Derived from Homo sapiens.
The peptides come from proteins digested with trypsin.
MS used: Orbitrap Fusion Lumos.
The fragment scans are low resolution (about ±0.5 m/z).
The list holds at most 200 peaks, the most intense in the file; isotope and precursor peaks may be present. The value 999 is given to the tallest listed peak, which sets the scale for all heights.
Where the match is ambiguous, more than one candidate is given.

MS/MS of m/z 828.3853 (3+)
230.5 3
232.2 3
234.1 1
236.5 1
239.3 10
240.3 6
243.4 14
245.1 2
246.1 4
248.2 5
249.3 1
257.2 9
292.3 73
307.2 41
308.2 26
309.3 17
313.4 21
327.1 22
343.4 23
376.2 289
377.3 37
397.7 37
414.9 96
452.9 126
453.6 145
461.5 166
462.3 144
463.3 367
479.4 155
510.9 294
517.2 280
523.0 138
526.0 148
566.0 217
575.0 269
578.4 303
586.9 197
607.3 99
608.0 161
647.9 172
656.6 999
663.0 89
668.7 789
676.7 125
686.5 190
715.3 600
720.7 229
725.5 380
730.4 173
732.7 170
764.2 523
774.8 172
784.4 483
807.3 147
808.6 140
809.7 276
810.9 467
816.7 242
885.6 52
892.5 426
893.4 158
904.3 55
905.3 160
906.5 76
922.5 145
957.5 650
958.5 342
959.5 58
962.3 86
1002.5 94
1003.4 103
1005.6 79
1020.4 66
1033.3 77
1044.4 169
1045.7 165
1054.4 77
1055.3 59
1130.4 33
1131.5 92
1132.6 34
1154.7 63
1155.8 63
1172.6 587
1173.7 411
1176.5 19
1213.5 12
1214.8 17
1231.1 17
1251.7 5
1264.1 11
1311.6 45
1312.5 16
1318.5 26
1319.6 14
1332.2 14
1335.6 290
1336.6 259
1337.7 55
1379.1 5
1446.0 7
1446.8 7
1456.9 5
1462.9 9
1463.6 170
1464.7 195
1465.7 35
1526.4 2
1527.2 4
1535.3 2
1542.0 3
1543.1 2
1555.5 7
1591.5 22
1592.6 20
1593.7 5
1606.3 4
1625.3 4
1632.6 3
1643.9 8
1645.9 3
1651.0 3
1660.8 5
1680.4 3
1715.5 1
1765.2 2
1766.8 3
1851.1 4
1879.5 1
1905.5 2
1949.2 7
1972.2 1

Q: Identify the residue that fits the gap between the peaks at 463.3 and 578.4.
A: The peaks are 115.1 apart, matching aspartate (D) with residue mass 115.0.

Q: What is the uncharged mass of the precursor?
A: Computed: 2482.134 Da. Method: (m/z − 1.00728) × 3.

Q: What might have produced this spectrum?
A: (+229.16)-INEELESQYQQS(+79.97)M(+15.99)DSK(+229.16)
Estimated confidence: confident
Could also be: nothing close

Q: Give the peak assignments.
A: 343.4 -> b1; 376.2 -> y1; 377.3 -> y1 iso1; 397.7 -> y5-H3PO4++; 414.9 -> b5++; 463.3 -> y2; 479.4 -> b6++; 510.9 -> y6++; 523.0 -> b7++; 526.0 -> y7-H3PO4++; 575.0 -> y7++; 578.4 -> y3; 586.9 -> b8++; 607.3 -> y8-H3PO4++; 656.6 -> y8++; 668.7 -> b9++; 715.3 -> b4; 720.7 -> y9++; 725.5 -> y4; 732.7 -> b10++; 764.2 -> y10++; 892.5 -> y5; 893.4 -> y5 iso1; 904.3 -> b13-H3PO4++; 922.5 -> y6-H3PO4; 957.5 -> b6; 958.5 -> b6 iso1; 962.3 -> b14-H3PO4++; 1003.4 -> y6-NH3; 1020.4 -> y6; 1044.4 -> b7; 1054.4 -> b15++; 1130.4 -> y7-H2O; 1131.5 -> y7-NH3; 1132.6 -> y7-NH3 iso1; 1154.7 -> b8-H2O; 1172.6 -> b8; 1173.7 -> b8 iso1; 1311.6 -> y8; 1312.5 -> y8 iso1; 1318.5 -> b9-NH3; 1319.6 -> b9-NH3 iso1; 1335.6 -> b9; 1336.6 -> b9 iso1; 1463.6 -> b10; 1660.8 -> b12-H3PO4

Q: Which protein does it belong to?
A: Small acidic protein (SMAP, O00193), residues 76 to 91.

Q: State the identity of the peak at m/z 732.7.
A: m/z 732.7 = b10++; the first 10 residues (INEELESQYQ), charge 2+.

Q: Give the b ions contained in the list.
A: b1, b4, b5, b6, b7, b8, b9, b10 and b15.